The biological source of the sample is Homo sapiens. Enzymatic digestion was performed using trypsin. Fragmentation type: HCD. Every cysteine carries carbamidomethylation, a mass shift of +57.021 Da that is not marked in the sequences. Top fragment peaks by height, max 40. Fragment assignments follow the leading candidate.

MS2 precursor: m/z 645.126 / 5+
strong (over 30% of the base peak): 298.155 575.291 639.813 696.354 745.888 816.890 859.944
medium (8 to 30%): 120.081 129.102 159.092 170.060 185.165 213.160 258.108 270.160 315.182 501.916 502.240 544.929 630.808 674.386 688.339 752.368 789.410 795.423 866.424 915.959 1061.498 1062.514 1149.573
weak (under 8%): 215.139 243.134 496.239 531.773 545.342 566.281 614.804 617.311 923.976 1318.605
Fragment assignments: y13(2+) = 745.89 | y12(2+) = 696.35 | b13(2+) = 816.89 | y11(2+) = 639.81 | b2-NH3 = 298.16 | y15(2+) = 859.94 | y10(2+) = 575.29 | b2 = 315.18 | b14(2+) = 866.42 | y14(2+) = 795.42 | b11(2+) = 688.34 | y11-H2O(2+) = 630.81 | b12(2+) = 752.37 | F immonium = 120.08 | y6 = 789.41 | b15(2+) = 915.96 | y1-H2O = 129.10 | b13(3+) = 544.93 | y5 = 674.39 | internal VL-CO = 185.17 | internal VL = 213.16 | internal QE = 258.11 | b12(3+) = 501.92 | y10 = 1149.57 | W immonium = 159.09 | y9(2+) = 531.77 | b9(2+) = 566.28 | internal LE = 243.13 | y16(2+) = 923.98 | y4 = 545.34 | internal LE-CO = 215.14 | b10(2+) = 614.80
Likeliest peptide: WKPSEM[Oxidation]KLDPFQEVVLESSSVDELREK
How sure: 99%
Competing matches: -
Modified residues: oxidation on M6
Formula: C142H225N35O48S
Calculated monoisotopic mass: 3220.5962 Da
Explained intensity: 91%
Source protein: Ubiquitin carboxyl-terminal hydrolase 47 (USP47, Q96K76)
Location: 1232-1258
Measured neutral mass: 3220.594 Da
Order not shown by the fragments: W1-K2, P3-D9, S19-V21, L24-K27